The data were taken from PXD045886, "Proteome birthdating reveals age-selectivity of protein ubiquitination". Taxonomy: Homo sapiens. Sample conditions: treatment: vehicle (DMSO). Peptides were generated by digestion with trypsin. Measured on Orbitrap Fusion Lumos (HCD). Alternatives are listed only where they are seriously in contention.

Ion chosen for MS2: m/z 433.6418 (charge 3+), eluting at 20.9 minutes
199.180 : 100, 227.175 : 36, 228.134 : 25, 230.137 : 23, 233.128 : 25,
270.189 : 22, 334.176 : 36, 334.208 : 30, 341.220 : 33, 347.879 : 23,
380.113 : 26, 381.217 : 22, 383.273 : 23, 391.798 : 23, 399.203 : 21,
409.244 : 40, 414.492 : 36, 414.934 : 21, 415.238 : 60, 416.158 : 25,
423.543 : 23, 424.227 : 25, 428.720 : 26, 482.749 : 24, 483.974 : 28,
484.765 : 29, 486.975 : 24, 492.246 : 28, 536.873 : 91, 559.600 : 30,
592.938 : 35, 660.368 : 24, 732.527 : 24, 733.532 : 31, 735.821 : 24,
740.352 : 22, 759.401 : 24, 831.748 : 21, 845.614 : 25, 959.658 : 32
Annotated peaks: none made
Top hit: not identified
Observed mass: 1297.904 Da